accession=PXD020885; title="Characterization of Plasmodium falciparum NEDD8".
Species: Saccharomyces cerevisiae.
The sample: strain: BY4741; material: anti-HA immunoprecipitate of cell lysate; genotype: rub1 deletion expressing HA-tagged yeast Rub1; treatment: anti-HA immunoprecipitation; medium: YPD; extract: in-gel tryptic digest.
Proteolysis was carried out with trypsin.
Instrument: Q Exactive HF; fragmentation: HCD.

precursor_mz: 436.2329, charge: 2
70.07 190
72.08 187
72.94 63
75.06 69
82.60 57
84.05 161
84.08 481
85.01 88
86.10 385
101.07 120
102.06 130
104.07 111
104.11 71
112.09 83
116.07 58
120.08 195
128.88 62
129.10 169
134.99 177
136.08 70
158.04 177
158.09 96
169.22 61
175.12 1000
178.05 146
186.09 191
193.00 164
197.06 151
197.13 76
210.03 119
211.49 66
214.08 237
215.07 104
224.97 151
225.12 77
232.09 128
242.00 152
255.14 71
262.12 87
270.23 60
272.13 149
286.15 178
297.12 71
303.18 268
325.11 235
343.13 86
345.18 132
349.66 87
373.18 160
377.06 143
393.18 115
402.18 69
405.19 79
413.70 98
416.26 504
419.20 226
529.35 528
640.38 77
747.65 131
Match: [+27.9949]-EGQIIQR
ID confidence: medium
Peaks accounted for: {"84.05": "immonium E-H2O", "86.10": "immonium L/I", "101.07": "immonium Q", "102.06": "immonium E", "112.09": "immonium R-NH3", "158.04": "b(1)", "158.09": "y(1)-NH3", "175.12": "y(1)", "197.06": "b(2)-H2O", "215.07": "b(2)", "286.15": "y(2)-NH3", "303.18": "y(2)", "325.11": "b(3)-H2O", "343.13": "b(3)", "416.26": "y(3)", "529.35": "y(4)", "640.38": "y(5)-NH3"}